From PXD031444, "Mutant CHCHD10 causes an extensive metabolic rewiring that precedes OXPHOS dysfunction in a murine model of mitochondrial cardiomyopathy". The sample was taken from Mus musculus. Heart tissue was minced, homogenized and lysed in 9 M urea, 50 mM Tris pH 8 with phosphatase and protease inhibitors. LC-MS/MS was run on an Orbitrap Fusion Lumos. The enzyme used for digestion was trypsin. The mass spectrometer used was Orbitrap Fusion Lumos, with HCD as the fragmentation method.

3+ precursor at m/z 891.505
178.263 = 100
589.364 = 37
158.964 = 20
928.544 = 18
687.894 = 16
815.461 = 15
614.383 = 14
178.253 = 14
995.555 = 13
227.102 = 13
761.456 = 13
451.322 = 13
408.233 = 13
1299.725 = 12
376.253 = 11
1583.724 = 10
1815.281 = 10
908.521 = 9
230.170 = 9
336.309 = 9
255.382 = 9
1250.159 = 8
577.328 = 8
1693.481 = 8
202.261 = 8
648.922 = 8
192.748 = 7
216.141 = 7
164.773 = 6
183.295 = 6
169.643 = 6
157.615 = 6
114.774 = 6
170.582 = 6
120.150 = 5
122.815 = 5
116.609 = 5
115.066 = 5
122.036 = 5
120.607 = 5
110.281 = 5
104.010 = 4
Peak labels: b1 = 376.253, y1 = 451.322, b3 = 589.364, y2 = 614.383, y3 = 761.456, b5 = 815.461, y4 = 908.521, b6 = 928.544, y5 = 995.555, b9 = 1299.725
Putative peptide: [TMTpro]-AVNPELLEEPPALSFFYK[TMTpro] 0.99
Modified residues: a TMTpro tag on the N-terminus and a TMTpro tag on K18; Monoisotopic mass: 2671.4758 Da; Matched intensity: 31%; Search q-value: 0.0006; Species: Mus musculus